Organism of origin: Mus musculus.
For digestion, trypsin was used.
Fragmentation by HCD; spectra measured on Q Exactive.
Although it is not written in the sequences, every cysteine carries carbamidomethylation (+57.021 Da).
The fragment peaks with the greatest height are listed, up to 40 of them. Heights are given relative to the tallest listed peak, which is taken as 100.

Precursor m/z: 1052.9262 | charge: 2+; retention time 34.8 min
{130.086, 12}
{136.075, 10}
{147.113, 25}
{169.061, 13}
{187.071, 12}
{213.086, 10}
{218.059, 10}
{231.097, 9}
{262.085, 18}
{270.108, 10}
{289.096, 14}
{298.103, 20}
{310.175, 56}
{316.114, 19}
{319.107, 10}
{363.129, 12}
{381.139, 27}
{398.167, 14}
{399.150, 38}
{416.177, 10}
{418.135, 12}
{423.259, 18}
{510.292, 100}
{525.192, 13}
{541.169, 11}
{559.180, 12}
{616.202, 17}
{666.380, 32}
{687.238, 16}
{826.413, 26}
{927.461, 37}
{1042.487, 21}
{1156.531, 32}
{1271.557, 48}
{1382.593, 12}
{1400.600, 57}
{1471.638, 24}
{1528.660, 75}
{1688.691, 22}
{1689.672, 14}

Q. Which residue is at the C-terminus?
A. Lysine, i.e. K.

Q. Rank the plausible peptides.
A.
1. EGETCGAEDNDTCGVSLYK, probability 99%

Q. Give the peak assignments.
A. 147.113 = y1; 310.175 = y2; 423.259 = y3; 510.292 = y4; 666.380 = y6; 826.413 = y7; 927.461 = y8; 1042.487 = y9; 1156.531 = y10; 1271.557 = y11; 1400.600 = y12; 1471.638 = y13; 1528.660 = y14; 1688.691 = y15; 187.071 = b2; 316.114 = b3; 130.086 = y1-NH3; 1382.593 = y12-H2O; 169.061 = b2-H2O; 298.103 = b3-H2O; 399.150 = b4-H2O; 559.180 = b5-H2O; 616.202 = b6-H2O; 687.238 = b7-H2O; 213.086 = internal ET-H2O; 218.059 = internal CG; 231.097 = internal ET; 262.085 = internal TC; 289.096 = internal CGA; 319.107 = internal TCG; 136.075 = imm. Y

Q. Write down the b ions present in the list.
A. b2 and b3.

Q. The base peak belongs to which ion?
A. The ion y4 accounts for m/z 510.292: the last 4 residues (SLYK), charge 1+.

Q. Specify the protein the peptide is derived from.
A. Fibulin-2 (Fbln2, P37889), residues 488 to 506.

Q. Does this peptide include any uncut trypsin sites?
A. None present.